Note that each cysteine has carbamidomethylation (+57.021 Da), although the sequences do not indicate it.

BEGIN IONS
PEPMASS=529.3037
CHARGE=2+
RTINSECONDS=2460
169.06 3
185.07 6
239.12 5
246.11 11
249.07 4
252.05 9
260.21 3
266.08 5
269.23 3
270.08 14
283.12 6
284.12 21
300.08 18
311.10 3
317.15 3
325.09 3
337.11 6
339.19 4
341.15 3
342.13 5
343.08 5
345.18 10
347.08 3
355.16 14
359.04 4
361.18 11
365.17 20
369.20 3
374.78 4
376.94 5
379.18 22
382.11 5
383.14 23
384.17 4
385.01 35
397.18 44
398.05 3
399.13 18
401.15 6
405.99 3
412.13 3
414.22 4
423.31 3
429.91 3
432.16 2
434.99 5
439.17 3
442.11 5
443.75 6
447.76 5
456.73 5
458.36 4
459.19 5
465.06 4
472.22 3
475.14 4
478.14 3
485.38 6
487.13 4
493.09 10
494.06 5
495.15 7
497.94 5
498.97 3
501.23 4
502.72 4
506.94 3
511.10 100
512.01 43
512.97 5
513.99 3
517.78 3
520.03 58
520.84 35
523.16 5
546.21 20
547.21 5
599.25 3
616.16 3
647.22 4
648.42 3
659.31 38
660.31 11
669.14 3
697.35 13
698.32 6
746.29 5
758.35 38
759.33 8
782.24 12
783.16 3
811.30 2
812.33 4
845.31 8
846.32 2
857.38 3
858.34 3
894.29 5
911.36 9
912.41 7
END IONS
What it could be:
* NGQVLSNVVK [99%]
PTMs: none
Theoretical neutral mass: 1056.5928 Da
Bond coverage: 7 of 9
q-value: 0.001
Protein: D-xylose-binding periplasmic protein (xylF, P37387)
Peptide ends: one end was not made by the enzyme
Order not fixed by the main ion series: N1-Q3
Identified fragments: parent-H2O++ at 520.03; y7 at 758.35; y6 at 659.31; y5 at 546.21; b4 at 399.13; b3 at 300.08; y2 at 246.11; y6 iso1 at 660.31; y3 at 345.18; b9 at 911.36; y7 iso1 at 759.33; b5-NH3 at 495.15; b3-NH3 at 283.12; y4 at 459.19; y5 iso1 at 547.21; b4-NH3 at 382.11; b8 at 812.33; b6 at 599.25

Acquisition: The sample originates from Escherichia coli. The enzyme used for digestion was trypsin. Fragmentation technique: CID. Low-resolution MS/MS; allow 0.5 m/z on fragment masses.